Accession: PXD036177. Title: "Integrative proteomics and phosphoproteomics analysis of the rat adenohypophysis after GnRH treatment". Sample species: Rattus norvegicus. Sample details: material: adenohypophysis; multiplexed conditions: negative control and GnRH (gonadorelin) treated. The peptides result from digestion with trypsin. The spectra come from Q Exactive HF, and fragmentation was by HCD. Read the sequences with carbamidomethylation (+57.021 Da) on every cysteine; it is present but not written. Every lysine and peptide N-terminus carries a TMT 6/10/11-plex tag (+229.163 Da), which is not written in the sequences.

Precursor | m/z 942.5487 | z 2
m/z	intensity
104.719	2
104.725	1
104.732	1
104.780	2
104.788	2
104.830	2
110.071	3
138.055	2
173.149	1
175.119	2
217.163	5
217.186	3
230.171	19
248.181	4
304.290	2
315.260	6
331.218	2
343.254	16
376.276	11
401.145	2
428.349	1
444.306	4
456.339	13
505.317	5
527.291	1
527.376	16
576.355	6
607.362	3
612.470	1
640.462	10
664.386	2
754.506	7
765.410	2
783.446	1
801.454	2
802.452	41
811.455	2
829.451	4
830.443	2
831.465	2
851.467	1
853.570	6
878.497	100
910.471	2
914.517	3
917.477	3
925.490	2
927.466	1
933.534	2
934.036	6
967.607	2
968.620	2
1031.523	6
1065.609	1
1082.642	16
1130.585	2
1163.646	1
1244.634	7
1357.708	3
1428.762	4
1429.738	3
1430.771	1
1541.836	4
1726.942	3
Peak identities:
802.452 → y5
230.171 → cleaved tag
527.376 → b3
1082.642 → b8
343.254 → b1
456.339 → b2
376.276 → y1
640.462 → b4
754.506 → b5
1244.634 → y9
934.036 → p-NH3++
315.260 → a1
576.355 → y3
853.570 → b6
1031.523 → y7
505.317 → y2
1428.762 → y11
1541.836 → y12
917.477 → y6
1357.708 → y10
1130.585 → y8
933.534 → p-H2O++
967.607 → b7
1065.609 → b8-NH3
428.349 → a2
Shortlist:
1. IIAINVNDPEAEK | 99%
Precursor error: +3.1 ppm
Matched intensity: 53%
Bond coverage: 11 of 12
From protein: inorganic diphosphatase (Ppa2, D4A830)
Protein positions: 199-211
Taxon: Rattus norvegicus
Precursor neutral mass: 1883.083 Da
Order not fixed by the main ion series: P9-E10